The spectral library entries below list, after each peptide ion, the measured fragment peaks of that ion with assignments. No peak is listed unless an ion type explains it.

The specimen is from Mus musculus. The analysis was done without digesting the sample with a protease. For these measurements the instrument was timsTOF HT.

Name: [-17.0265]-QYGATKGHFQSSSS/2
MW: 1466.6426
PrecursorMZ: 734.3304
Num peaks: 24
280.109 16 y3
332.120 20 b3
349.138 18 y4-H2O
367.142 17 y4
495.212 29 y5
504.204 25 b5
533.254 44 y10(2+)
551.257 100 b10(2+)
585.770 57 b11-H2O(2+)
588.279 16 y12-H2O(2+)
594.779 19 b11(2+)
595.284 27 b11(2+) M+1
629.288 45 b12-H2O(2+)
629.790 56 b12-NH3(2+)
632.304 34 b6
638.287 17 b12(2+)
642.267 22 y6
672.800 62 b13-H2O(2+)
681.806 48 b13(2+)
689.332 17 b7
725.810 24 precursor-NH3(2+)
826.391 16 b8
973.450 68 b9
1065.501 16 y10
Match probability: 99%